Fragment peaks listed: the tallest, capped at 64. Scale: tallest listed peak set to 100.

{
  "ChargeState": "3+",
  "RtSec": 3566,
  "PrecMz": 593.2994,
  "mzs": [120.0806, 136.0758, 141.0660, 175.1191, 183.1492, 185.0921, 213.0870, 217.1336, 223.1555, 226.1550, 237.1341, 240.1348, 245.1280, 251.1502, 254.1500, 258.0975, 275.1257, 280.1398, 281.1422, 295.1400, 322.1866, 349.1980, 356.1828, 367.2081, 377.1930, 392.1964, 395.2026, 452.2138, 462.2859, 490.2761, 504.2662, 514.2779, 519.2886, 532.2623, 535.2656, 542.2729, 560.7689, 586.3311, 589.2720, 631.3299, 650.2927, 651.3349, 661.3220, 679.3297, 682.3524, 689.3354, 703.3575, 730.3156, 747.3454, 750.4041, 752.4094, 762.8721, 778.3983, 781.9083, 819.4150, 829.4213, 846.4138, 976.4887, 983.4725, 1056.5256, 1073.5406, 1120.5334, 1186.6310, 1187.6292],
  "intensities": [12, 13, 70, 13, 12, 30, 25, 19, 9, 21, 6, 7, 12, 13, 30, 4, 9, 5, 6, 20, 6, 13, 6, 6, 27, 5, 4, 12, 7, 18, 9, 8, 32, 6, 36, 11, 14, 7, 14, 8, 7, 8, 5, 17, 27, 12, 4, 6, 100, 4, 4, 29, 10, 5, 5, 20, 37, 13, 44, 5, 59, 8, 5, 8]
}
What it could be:
  [Carbamyl]-PIFGSLHHVPDLSC[Carbamidomethyl]R - 99%
Theoretical neutral mass: 1776.8730 Da; Explained intensity: 53%; Source protein: Serine/threonine-protein kinase Nek9 (NEK9, Q8TD19); Order taken from the database: G4-L6, L12-C14
Identified fragments:
  175.1191 y1+ +R
  535.2656 y4+ +LSC[Carbamidomethyl]
  650.2927 y5+ +D
  747.3454 y6+ +P
  846.4138 y7+ +V
  983.4725 y8+ +H
  1120.5334 y9+ +H
  560.7689 y9++
  689.3354 y12++ +GSL
  762.8721 y13++ +F
  819.4150 y14++ +I
  141.0660 b1+ +[Carbamyl]-P
  254.1500 b2+ +I
  730.3156 y6-NH3+
  226.1550 a2+
  185.0921 int(PD-CO)
  213.0870 int(PD)
  223.1555 int(LH-CO)
  237.1341 int(HV)
  251.1502 int(LH)
  275.1257 int(HH)
  395.2026 int(GSLH)
  120.0806 imm F

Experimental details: Taxon: Homo sapiens. Experimental condition: clinical group: histologically normal; time: adult; material: CD4+ T cells; extract: basic reversed-phase peptide fractionation; method: basic reversed-phase fractionation, LTQ Orbitrap Elite; fraction: 02. Protease used: trypsin. Precursors were fragmented using HCD.